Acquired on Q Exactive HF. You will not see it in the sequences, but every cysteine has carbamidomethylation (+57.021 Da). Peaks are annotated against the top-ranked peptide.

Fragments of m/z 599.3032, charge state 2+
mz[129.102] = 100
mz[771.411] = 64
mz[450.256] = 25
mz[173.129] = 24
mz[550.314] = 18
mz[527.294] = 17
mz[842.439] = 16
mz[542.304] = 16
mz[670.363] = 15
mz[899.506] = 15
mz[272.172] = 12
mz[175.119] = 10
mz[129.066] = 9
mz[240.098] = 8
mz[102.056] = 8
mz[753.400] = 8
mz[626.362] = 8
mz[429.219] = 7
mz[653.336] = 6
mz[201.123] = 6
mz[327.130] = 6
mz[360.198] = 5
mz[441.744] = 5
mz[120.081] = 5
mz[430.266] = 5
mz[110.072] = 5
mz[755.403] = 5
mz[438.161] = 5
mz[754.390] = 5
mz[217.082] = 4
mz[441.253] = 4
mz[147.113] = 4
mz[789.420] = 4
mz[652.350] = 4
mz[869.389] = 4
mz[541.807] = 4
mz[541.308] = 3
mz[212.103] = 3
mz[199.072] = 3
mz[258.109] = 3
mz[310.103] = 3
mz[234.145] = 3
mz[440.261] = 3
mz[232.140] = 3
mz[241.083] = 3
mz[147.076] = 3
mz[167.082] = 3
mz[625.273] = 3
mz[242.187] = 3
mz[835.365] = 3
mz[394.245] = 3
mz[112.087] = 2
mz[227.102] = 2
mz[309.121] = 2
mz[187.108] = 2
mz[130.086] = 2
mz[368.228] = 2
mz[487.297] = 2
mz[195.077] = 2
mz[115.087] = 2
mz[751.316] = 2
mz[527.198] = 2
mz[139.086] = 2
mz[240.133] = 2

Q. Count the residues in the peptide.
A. Length: 10 residues.

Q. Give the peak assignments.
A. imm. R-NH3 (112.09), a2 (173.13), y1 (175.12), b2 (201.12), y2 (232.14), internal LK (242.19), y3 (360.20), y4-H3PO4 (429.22), b4 (430.27), y8-H3PO4++ (450.26), y4 (527.20), y5-H3PO4 (542.30), prec-H3PO4++ (550.31), y6-H3PO4 (670.36), y6-NH3 (751.32), y7-H3PO4 (771.41), y7 (869.39), y8-H3PO4 (899.51)

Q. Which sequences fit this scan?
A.
1. SLKTQLS(ph)QGR, confident

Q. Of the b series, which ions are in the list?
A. b2 and b4.

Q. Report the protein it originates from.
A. Protein LSM14 homolog A (LSM14A, Q8ND56), residues 172 to 181.